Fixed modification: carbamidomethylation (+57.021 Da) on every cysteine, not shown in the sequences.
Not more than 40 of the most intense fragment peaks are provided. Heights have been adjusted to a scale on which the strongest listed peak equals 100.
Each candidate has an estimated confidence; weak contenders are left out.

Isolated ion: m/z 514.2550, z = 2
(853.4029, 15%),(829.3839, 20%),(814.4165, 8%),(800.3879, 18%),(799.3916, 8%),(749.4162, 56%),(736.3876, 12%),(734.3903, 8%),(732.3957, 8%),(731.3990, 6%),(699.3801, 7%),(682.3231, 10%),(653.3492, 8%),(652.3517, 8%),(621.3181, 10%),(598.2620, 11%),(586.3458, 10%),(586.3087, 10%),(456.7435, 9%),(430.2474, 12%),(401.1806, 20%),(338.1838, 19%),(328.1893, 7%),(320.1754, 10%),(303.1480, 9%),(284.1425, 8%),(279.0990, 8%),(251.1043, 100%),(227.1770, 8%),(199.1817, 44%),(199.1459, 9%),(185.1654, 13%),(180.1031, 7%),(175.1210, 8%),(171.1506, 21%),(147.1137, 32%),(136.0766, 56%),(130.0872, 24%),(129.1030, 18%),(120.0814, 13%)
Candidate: DYYRPWK, 99%
Modified residues: none
Formula: C50H66N12O12
Mass error: +3.0 ppm
Backbone bonds with an ion: 5 of 6
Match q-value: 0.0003
Fragment ions: 147.1137 (y1) | 430.2474 (y3) | 586.3458 (y4) | 749.4162 (y5) | 456.7435 (y6(2+)) | 279.0990 (b2) | 598.2620 (b4) | 129.1030 (y1-18) | 130.0872 (y1-17) | 732.3957 (y5-17) | 251.1043 (a2) | 284.1425 (internal PW) | 320.1754 (internal YR) | 136.0766 (imm Y)

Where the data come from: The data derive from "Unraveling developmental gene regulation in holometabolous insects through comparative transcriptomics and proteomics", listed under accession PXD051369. Sample species: Bombyx mori. Recorded for this sample: material: whole animal; time: egg, freshly laid (white); stage: egg. Digestion of the proteins employed trypsin. The fragmentation method was HCD, and the measurements were made on Orbitrap Exploris 480.